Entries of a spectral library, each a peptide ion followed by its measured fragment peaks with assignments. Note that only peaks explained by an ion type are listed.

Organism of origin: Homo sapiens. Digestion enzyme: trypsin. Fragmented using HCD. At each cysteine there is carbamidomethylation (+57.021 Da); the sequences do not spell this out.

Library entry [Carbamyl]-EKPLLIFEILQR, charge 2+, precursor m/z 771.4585
[120.0811,8] <imm(F)>
[173.0558,2] <b1>
[175.1188,7] <y1>
[183.1494,8] <PL-CO internal>
[199.1808,3] <LL-CO internal>
[211.1444,13] <PL internal>
[227.1761,2] <LL internal>
[243.1354,2] <EI internal>
[261.1605,2] <IF internal>
[301.1505,2] <b2>
[324.2271,16] <PLL internal>
[416.2640,2] <y3>
[437.3101,3] <PLLI internal>
[452.3213,2] <KPLL internal>
[511.2887,2] <b4>
[529.3416,8] <y4>
[621.3866,11] <y10^2+>
[624.3716,2] <b5>
[658.3871,8] <y5>
[685.4269,13] <y11^2+>
[762.9374,2] <prec-NH3^2+>
[805.4540,42] <y6>
[918.5381,41] <y7>
[1031.6270,29] <y8>
[1144.7015,10] <y9>
[1241.7612,100] <y10>
Match confidence: almost certain, 99%

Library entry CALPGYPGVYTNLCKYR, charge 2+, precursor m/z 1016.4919
[127.0850,1] <PG-CO internal>
[133.0421,5] <a1>
[136.0755,14] <imm(Y)>
[155.0809,26] <PG internal>
[175.1185,2] <y1>
[204.0793,19] <a2>
[232.0739,71] <b2>
[254.1480,5] <PGV internal>
[268.1647,1] <LPG internal>
[317.1625,5] <a3>
[318.1434,25] <PGY internal>
[327.1448,2] <b3-H2O>
[338.1801,5] <y2>
[345.1576,57] <b3>
[415.1940,1] <PGYP internal>
[417.2129,1] <YPGV internal>
[466.2778,2] <y3>
[499.2300,5] <b5>
[571.2870,6] <PGYPGV internal>
[626.3032,2] <y4>
[634.2989,18] <a6>
[637.3101,2] <y10^2+>
[662.2952,14] <b6>
[685.8445,41] <y11^2+>
[767.3736,5] <y12^2+>
[767.8815,6] <y12^2+ iso1>
[835.9055,2] <y14-NH3^2+>
[844.4139,49] <y14^2+>
[853.4277,2] <y6>
[900.9569,8] <y15^2+>
[954.4767,9] <y7>
[1100.5176,1] <y8-NH3>
[1117.5388,24] <y8>
[1216.6227,2] <y9>
[1273.6228,9] <y10>
[1353.6725,4] <y11-NH3>
[1370.6848,100] <y11>
[1533.7538,2] <y12>
[1590.7678,5] <y13>
[1687.8221,40] <y14>
Match confidence: almost certain, 99%